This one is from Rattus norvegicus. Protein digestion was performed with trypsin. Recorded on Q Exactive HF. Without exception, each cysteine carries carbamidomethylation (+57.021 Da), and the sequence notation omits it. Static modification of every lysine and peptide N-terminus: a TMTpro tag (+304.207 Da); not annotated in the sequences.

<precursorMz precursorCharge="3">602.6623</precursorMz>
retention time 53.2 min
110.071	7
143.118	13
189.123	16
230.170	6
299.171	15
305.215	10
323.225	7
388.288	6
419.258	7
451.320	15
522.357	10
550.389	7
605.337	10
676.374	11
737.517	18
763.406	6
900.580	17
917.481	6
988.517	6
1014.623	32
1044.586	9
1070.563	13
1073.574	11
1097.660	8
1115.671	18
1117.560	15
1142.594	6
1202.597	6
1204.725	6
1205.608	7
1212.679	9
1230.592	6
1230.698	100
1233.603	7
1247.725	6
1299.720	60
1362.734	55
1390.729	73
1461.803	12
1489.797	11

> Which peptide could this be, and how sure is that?
KYNTDCVQGL
Conf.: 99%
Could also be: none in contention

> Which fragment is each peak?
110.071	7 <unknown>
143.118	13 <unknown>
189.123	16 <y2>
230.170	6 <unknown>
299.171	15 <y3-H2O>
305.215	10 <tag ion>
323.225	7 <unknown>
388.288	6 <unknown>
419.258	7 <unknown>
451.320	15 <unknown>
522.357	10 <unknown>
550.389	7 <unknown>
605.337	10 <unknown>
676.374	11 <unknown>
737.517	18 <b1>
763.406	6 <unknown>
900.580	17 <b2>
917.481	6 <unknown>
988.517	6 <unknown>
1014.623	32 <b3>
1044.586	9 <unknown>
1070.563	13 <unknown>
1073.574	11 <unknown>
1097.660	8 <b4-H2O>
1115.671	18 <b4>
1117.560	15 <unknown>
1142.594	6 <unknown>
1202.597	6 <unknown>
1204.725	6 <unknown>
1205.608	7 <unknown>
1212.679	9 <b5-H2O>
1230.592	6 <unknown>
1230.698	100 <b5>
1233.603	7 <unknown>
1247.725	6 <unknown>
1299.720	60 <unknown>
1362.734	55 <a6>
1390.729	73 <b6>
1461.803	12 <a7>
1489.797	11 <b7>

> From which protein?
Sodium/potassium-transporting ATPase subunit alpha-3 (Atp1a3, P06687), residues 44 to 53.

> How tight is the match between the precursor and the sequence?
Calc. m/z 602.6619, error +0.7 ppm.

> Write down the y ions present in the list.
y2.

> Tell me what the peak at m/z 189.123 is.
m/z: 189.123 | Ion: y2 | Description: the last 2 residues (GL), charge 1+